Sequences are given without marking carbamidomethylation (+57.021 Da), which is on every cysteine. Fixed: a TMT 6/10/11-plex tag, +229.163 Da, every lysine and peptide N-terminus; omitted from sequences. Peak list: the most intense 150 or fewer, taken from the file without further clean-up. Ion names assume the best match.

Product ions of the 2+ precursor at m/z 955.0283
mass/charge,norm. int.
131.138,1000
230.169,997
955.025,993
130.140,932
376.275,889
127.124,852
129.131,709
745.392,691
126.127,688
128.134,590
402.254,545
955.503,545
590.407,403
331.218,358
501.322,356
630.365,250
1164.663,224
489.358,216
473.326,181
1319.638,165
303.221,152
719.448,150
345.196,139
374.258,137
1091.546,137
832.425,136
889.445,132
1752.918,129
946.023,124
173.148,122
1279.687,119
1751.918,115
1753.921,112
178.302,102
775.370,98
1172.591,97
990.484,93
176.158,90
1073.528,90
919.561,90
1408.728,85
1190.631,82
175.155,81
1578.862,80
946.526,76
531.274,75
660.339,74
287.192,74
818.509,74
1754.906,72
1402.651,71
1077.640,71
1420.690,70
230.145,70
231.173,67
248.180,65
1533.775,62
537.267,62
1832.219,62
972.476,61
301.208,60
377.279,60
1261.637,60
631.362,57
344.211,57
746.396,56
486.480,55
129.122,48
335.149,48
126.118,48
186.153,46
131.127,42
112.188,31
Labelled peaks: 126.118 [reporter], 126.127 [reporter], 127.124 [reporter], 128.134 [reporter], 129.131 [reporter], 130.140 [reporter], 131.138 [reporter], 230.169 [tag ion], 231.173 [tag ion+i], 303.221 [a1], 331.218 [b1], 374.258 [a2], 376.275 [y1], 377.279 [y1+i], 402.254 [b2], 473.326 [a3], 489.358 [y2], 501.322 [b3], 590.407 [y3], 630.365 [b4], 631.362 [b4+i], 719.448 [y4], 745.392 [b5], 746.396 [b5+i], 818.509 [y5], 832.425 [b6], 889.445 [b7], 919.561 [y6], 946.023 [prec-H2O²⁺], 946.526 [prec-H2O²⁺+i], 955.025 [prec²⁺], 972.476 [b8-H2O], 990.484 [b8], 1073.528 [b9-H2O], 1077.640 [y8], 1091.546 [b9], 1164.663 [y9], 1172.591 [b10-H2O], 1279.687 [y10], 1319.638 [b11], 1408.728 [y11], 1420.690 [b12], 1533.775 [b13], 1578.862 [y13]
Ranking:
#1 TAVEDSGTTVETIK - confident
Modified residues: only the fixed ones
Elemental formula: C76[13C]8H143N17[15N]2O30
Calculated mass: 1908.0457 Da
Mass error: -1.9 ppm
Intensity explained: 83%
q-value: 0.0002
Source protein: E3 ubiquitin-protein ligase BRE1A (Rnf20, Q5DTM8)
Protein's organism: Mus musculus
Precursor neutral mass: 1908.042 Da
Order taken from the database: none

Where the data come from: Species listed for the study: Homo sapiens and Mus musculus. Recorded for this sample: method: TMT isobaric labelling, high pH reversed-phase fractionation, nanoLC-MS/MS DDA; fraction: fraction 7. Proteolytic enzyme: trypsin. The fragments were produced by HCD.